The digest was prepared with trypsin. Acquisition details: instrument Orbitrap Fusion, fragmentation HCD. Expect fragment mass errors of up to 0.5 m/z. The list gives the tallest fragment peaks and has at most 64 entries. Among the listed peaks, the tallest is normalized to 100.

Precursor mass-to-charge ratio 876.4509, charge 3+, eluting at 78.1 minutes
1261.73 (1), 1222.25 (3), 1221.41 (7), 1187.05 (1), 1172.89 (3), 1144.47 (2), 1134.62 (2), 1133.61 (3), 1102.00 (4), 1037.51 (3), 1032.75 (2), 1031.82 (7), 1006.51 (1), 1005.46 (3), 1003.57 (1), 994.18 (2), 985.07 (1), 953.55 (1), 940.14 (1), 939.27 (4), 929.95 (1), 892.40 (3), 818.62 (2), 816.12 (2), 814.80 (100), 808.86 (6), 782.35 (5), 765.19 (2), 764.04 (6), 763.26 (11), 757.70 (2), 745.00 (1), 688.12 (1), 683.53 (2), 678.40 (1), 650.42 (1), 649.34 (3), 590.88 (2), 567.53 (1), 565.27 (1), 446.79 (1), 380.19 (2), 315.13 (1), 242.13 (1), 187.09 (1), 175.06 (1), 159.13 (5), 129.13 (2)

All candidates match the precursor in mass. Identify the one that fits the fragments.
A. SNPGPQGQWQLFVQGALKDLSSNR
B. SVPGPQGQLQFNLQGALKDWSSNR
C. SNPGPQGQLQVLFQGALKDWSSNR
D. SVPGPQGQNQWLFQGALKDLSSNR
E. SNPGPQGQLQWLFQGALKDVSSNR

B (SVPGPQGQLQFNLQGALKDWSSNR).

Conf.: firm, 99%
Explained peaks:
649.34 y5
650.42 y5 M+1
763.26 y20(3+)
782.35 y21(3+)
814.80 y22(3+)
818.62 y14(2+)
892.40 y7
939.27 y16(2+)
1005.46 y8
1006.51 y8 M+1
1031.82 y18(2+)
1133.61 y10
1134.62 y10 M+1
1144.47 y20(2+)
1172.89 y21(2+)
1221.41 y22(2+)